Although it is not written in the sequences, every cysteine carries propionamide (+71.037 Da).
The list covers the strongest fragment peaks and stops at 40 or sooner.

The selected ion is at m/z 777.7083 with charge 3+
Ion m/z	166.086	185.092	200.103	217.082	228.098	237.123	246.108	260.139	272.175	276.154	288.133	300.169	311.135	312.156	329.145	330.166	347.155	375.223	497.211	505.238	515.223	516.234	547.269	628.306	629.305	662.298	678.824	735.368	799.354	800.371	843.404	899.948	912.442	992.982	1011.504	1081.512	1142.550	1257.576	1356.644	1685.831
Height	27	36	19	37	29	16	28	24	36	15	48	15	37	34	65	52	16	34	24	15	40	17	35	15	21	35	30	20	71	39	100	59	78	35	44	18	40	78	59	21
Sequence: SGTTWISEIVDMVLHDGDVEK
Estimated confidence: 99%
Formula: C101H159N25O36S; Calculated monoisotopic mass: 2330.1100 Da; Mass error: -3.0 ppm; Share of listed intensity explained: 80%; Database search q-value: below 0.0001; Order taken from the database: S1-T3, S7-E8, G17-D18, E20-K21
Interpreted peaks:
mz,ion
276.15,y2 +EK
375.22,y3 +V
547.27,y5 +GD
662.30,y6 +D
799.35,y7 +H
912.44,y8 +L
1011.50,y9 +V
1142.55,y10 +M
1257.58,y11 +D
1356.64,y12 +V
678.82,y12 2+
735.37,y13 2+ +I
843.40,y15 2+ +SE
899.95,y16 2+ +I
992.98,y17 2+ +W
246.11,b3 +SGT
347.16,b4 +T
228.10,b3-H2O
329.15,b4-H2O
515.22,b5-H2O
628.31,b6-H2O
217.08,int SE
260.14,int TW-CO
272.18,int WI-CO
288.13,int TW
300.17,int WI
312.16,int ISE-H2O
330.17,int ISE

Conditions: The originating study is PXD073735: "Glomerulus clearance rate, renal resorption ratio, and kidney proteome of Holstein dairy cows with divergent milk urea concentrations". In terms of species, the sample is from Bos taurus. Conditions of this sample: strain: German Holstein; material: kidney cortex and medulla; medium: total mixed ration, 15% crude protein. The protein sample was treated with trypsin for digestion. Mass spectrometer used: Q Exactive HF.